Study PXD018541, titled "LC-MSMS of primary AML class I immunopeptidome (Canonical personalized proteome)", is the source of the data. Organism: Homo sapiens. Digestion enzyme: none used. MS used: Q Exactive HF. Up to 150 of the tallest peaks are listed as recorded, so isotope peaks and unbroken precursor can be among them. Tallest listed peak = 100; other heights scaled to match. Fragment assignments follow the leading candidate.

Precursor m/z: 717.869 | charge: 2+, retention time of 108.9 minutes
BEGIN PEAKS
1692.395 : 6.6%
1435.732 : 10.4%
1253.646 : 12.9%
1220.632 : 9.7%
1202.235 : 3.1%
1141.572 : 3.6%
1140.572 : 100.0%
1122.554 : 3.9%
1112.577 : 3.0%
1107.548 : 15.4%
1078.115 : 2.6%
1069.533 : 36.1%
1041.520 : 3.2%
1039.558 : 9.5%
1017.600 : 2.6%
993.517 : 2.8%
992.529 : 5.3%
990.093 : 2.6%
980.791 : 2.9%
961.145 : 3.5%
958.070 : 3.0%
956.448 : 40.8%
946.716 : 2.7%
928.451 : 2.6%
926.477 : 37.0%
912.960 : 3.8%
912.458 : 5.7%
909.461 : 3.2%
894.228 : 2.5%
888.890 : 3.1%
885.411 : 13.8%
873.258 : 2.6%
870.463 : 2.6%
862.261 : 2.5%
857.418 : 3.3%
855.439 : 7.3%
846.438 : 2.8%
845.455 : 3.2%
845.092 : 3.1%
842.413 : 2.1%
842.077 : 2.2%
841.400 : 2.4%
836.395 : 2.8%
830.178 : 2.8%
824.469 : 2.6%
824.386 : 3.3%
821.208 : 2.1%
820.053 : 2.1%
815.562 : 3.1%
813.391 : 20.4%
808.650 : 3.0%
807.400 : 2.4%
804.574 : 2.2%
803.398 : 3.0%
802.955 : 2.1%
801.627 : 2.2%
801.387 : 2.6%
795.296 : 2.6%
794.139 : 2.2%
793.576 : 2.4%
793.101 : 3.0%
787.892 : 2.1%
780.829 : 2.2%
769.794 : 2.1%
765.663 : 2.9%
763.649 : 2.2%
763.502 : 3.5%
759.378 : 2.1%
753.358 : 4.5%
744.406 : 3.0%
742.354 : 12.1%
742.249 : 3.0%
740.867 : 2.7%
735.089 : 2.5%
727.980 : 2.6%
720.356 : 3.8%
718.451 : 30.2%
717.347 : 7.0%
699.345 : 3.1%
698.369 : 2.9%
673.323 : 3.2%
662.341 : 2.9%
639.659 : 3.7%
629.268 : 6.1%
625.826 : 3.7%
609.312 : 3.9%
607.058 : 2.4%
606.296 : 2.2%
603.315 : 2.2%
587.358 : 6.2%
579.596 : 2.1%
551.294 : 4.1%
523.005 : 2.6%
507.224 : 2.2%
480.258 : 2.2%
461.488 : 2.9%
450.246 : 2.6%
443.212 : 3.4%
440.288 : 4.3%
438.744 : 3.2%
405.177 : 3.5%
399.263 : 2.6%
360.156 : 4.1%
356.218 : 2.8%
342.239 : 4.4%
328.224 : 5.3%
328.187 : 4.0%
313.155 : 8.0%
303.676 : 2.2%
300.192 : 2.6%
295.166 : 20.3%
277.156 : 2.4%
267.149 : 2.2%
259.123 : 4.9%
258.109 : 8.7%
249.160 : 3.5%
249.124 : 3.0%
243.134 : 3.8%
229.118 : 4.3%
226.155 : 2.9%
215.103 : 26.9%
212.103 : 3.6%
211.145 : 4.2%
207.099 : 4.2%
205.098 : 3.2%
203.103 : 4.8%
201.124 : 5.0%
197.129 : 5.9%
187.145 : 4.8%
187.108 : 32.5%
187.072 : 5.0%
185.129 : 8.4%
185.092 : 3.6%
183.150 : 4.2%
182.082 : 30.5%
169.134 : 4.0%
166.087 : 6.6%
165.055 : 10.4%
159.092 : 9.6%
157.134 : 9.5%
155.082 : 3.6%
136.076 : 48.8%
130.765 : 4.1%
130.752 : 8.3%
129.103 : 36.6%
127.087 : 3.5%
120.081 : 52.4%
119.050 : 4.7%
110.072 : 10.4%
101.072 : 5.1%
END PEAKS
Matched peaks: y1 182.082, y2 295.166, y7 744.406, y8 845.455, y9 992.529, y10 1107.548, y11 1220.632, b2 215.103, b3 328.187, b4 443.212, b8 885.411, b9 956.448, b10 1069.533, b11 1140.572, b12 1253.646, y2-H2O 277.156, b6-H2O 673.323, b11-H2O 1122.554, a2 187.108, a3 300.192, a8 857.418, a9 928.451, a11 1112.577, internal-AL-CO 157.134, internal-AL 185.129, internal-ID-CO 201.124, internal-ID 229.118, internal-FT 249.124, immonium H 110.072, immonium F 120.081, immonium Y 136.076, b11 isotope 1141.572
Potential peptides:
#1 DVIDFTGHALALY (99%)
Calculated monoisotopic mass: 1433.7191 Da
Bonds covered: 10 of 12
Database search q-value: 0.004
Neutral mass: 1433.723 Da
Stretches of unproven order: D1-V2, G7-H8